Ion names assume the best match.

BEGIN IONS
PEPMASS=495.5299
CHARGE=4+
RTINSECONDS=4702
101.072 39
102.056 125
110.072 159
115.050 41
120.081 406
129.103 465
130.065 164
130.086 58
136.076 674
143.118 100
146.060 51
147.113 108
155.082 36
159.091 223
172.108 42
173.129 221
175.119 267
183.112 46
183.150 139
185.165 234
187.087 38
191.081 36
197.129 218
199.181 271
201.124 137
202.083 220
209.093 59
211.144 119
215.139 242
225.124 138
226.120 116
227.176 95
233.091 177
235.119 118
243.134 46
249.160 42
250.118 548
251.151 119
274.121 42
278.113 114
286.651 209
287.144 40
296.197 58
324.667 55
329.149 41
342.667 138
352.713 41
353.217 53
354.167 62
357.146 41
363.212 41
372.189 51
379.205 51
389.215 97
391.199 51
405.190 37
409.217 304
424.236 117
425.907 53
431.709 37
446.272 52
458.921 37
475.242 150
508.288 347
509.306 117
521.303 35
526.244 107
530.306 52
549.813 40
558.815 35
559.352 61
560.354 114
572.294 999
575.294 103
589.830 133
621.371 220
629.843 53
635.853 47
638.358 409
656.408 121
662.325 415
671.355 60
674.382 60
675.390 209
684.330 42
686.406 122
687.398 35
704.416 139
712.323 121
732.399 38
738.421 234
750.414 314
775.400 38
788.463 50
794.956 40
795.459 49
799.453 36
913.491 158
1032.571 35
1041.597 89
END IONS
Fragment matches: y1+ +R (175.119) | y3+ +WN (475.242) | y4+ +P (572.294) | y4++ (286.651) | y5+ +V (671.355) | y6+ +K (799.453) | y7+ +N (913.491) | y8+ +K (1041.597) | y8++ (521.303) | y9++ +H (589.830) | y10++ +P (638.358) | y10+++ (425.907) | y12++ +SL (738.421) | y13++ +L (794.956) | y13+++ (530.306) | b2+ +NY (278.113) | b3+ +L (391.199) | b12++ (704.416) | y10-NH3++ (629.843) | a2+ (250.118) | internal PHK (363.212) | immonium H (110.072) | immonium Y (136.076) | immonium W (159.091) | y13++ 13C (795.459)
What it could be:
1) NYLLSLPHKNKVPWNR 99%
Mods: none
Formula: C92H143N27O22
Theoretical neutral mass: 1978.0901 Da
Backbone bonds with an ion: 12 of 15
From protein: Mitogen-activated protein kinase 1 (MAPK1, P28482)
Residues: 262-277
Protein's organism: Homo sapiens
Observed mass: 1978.090 Da

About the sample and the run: Species sampled: Homo sapiens. Sample conditions: material: peripheral blood mononuclear cells; treatment: inflammatory stimulation plus dexamethasone; extract: cytoplasmic proteins. Protease used: trypsin. Ion dissociation was performed by HCD.